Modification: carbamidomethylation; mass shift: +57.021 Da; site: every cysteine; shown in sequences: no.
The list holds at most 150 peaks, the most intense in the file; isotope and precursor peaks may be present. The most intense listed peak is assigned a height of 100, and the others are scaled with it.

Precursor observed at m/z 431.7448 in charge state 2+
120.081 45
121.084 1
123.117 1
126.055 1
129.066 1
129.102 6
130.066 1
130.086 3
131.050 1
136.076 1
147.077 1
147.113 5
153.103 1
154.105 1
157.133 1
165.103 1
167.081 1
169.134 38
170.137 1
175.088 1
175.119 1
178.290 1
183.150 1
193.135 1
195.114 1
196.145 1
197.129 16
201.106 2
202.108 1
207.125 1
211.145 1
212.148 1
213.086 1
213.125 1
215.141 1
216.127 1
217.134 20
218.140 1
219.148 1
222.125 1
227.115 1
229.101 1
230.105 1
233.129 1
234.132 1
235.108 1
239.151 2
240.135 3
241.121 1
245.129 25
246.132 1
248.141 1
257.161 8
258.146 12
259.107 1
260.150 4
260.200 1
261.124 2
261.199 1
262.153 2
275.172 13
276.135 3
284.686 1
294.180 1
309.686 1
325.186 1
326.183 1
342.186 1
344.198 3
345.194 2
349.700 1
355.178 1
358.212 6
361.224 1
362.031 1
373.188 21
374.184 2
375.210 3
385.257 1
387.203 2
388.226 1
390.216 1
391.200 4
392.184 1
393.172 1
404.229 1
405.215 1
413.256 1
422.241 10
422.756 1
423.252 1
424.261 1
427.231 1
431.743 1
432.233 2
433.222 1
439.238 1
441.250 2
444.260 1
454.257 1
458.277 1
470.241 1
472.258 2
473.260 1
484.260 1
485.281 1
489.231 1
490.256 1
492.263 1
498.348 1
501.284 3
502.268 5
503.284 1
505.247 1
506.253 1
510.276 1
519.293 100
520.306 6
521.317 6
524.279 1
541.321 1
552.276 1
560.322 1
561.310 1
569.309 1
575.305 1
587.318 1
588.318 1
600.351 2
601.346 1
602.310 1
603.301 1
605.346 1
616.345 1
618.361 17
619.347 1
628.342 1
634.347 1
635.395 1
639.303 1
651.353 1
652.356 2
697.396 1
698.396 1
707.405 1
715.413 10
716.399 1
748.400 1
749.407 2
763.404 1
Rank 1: FPVPFQK
How sure: almost certain, 99%
Share of listed intensity explained: 82%
Backbone bonds with an ion: 6 of 6
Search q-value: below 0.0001
Order not fixed by the main ion series: none
Assigned peaks: y4 (519.293) | imm F (120.081) | internal PV-28 (169.134) | b2 (245.129) | internal PFQ (373.188) | a2 (217.134) | y5 (618.361) | internal PV (197.129) | y2 (275.172) | y2-17 (258.146) | y3 (422.241) | y6 (715.413) | y2-18 (257.161) | y6^2 (358.212) | y1-18 (129.102) | y4-17 (502.268) | y1 (147.113) | y4^2 (260.150) | internal FQ (276.135) | b3 (344.198) | y1-17 (130.086) | y4-18 (501.284) | b4 (441.250) | internal VPFQ (472.258) | b3-18 (326.183) | internal PVPFQ (569.309) | a4 (413.256) | b5 (588.318) | y3-17 (405.215) | internal PVP (294.180) | a5 (560.322) | precursor^2 (431.743) | imm F isotope (121.084) | b2 isotope (246.132) | internal PV-28 isotope (170.137) | y3-18 (404.229) | internal VPFQ isotope (473.260) | y6-17^2 (349.700) | internal FQ-28 (248.141) | y5^2 (309.686)

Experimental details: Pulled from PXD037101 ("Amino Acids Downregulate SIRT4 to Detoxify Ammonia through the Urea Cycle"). The sample is from Mus musculus. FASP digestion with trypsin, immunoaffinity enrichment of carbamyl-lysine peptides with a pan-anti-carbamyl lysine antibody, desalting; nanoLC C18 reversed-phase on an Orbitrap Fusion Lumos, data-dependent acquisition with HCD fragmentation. Recorded for this sample: material: liver; extract: carbamyl-lysine peptide immunoenrichment. The peptides come from proteins digested with trypsin. For these measurements the instrument was Orbitrap Fusion Lumos and fragmentation was done by HCD.